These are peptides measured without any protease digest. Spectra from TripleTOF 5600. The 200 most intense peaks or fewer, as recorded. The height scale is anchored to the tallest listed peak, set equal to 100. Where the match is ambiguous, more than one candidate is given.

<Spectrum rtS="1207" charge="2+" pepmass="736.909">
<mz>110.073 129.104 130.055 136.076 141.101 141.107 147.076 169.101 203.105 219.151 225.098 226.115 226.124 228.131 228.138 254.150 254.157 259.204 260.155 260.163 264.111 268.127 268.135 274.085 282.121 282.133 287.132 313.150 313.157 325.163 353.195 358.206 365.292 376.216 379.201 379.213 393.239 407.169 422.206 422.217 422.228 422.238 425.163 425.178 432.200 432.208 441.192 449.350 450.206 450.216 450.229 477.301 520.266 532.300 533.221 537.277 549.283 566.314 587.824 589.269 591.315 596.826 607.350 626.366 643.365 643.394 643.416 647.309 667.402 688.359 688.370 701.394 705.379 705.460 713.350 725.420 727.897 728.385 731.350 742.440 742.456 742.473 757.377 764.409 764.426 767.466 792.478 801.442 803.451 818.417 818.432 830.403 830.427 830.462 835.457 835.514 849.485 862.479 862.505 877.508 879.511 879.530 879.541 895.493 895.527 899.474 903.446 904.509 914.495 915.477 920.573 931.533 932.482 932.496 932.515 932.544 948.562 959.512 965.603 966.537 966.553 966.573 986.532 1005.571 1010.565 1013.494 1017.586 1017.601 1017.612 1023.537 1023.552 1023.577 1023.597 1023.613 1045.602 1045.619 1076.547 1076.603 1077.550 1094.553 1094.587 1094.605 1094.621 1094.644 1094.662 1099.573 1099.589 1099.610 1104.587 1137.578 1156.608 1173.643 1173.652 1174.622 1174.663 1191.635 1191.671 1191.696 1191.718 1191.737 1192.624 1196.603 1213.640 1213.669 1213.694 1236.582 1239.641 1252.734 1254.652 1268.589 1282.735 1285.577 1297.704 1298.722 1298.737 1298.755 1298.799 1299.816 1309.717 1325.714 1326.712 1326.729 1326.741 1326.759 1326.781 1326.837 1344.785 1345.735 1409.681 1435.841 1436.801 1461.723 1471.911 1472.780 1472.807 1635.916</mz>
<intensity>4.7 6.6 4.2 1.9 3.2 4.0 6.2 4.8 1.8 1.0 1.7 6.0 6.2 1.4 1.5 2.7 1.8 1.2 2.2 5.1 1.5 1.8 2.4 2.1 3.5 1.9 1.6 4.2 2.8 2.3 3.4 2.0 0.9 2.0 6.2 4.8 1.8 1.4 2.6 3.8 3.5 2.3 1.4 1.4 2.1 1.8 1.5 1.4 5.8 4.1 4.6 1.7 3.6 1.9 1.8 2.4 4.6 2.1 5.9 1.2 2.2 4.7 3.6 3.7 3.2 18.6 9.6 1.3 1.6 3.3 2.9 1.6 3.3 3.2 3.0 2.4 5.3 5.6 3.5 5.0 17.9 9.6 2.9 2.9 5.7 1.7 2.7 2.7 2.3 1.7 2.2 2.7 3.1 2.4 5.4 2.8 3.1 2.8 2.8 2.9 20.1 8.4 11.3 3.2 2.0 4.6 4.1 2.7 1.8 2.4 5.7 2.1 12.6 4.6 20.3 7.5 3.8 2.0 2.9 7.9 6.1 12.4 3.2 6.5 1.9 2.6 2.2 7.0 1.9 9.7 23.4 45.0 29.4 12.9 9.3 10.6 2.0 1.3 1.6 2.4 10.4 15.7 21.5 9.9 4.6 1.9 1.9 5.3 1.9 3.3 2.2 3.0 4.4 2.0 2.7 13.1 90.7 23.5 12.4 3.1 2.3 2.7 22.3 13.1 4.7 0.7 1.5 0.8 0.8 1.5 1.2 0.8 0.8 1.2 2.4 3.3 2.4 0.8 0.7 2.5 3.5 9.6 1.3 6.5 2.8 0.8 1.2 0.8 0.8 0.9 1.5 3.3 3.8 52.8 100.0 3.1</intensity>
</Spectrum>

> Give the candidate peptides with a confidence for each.
1. [-17.0265]-QAVPAGSHVRLNLQ (confidence 0.99)

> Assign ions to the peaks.
110.073 = imm H, 130.055 = y1-NH3, 147.076 = y1, 226.124 = int(PAG), 254.150 = a3, 260.163 = y2, 264.111 = int(GSH-H2O), 282.121 = int(GSH), 313.150 = int(PAGS), 379.201 = b4, 393.239 = int(HVR), 422.238 = a5, 450.216 = int(PAGSH), 450.229 = b5, 549.283 = int(PAGSHV), 587.824 = y11-NH3 2+, 626.366 = y5-NH3, 643.394 = y5, 713.350 = b8-H2O, 725.420 = y6-NH3, 727.897 = prec-H2O 2+, 728.385 = prec-NH3 2+, 731.350 = b8, 742.456 = y6, 830.427 = b9, 862.505 = y7-NH3, 879.511 = y7, 948.562 = y8-H2O, 966.553 = y8, 986.532 = b10, 1005.571 = y9-H2O, 1023.577 = y9, 1076.603 = y10-H2O, 1094.605 = y10, 1099.610 = b11, 1173.652 = y11-H2O, 1174.622 = y11-NH3, 1174.663 = y11-H2O isotope, 1191.671 = y11, 1196.603 = b12-NH3, 1213.640 = b12, 1298.737 = a13, 1309.717 = b13-NH3, 1326.729 = b13, 1472.807 = prec

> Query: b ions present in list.
b4, b5, b8, b9, b10, b11, b12 and b13.